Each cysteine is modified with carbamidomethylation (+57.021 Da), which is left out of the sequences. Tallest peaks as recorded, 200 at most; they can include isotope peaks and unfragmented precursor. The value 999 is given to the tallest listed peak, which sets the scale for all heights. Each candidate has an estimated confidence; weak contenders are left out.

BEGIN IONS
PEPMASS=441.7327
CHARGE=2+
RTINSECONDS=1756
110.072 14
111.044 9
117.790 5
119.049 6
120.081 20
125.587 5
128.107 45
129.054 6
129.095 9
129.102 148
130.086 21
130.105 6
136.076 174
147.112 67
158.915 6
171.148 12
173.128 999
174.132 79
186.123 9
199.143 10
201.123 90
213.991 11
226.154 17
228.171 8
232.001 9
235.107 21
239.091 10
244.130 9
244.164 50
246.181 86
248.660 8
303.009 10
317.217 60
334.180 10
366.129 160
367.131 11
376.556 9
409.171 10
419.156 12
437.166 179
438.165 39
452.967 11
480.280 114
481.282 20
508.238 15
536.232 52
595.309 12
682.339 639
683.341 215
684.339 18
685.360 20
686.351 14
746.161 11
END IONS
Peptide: SISDYAVK
Confidence: 0.99
Calculated mass: 881.4494 Da; Intensity explained: 87%; From protein: Protein arginine N-methyltransferase 1 (PRMT1, Q99873); Order not fixed by the main ion series: S1-I2
Ion assignments: 147.112 = y1, 246.181 = y2, 317.217 = y3, 480.280 = y4, 595.309 = y5, 682.339 = y6, 201.123 = b2, 129.102 = y1-H2O, 130.086 = y1-NH3, 228.171 = y2-H2O, 173.128 = a2, 235.107 = internal-YA, 366.129 = internal-SDY, 437.166 = internal-SDYA, 136.076 = imm Y, 130.105 = y1-H2O+i, 174.132 = a2+i, 367.131 = internal-SDY+i, 481.282 = y4+i, 683.341 = y6+i, 684.339 = y6+2i

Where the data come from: Sample source (organism): Homo sapiens. The fragmentation method was HCD.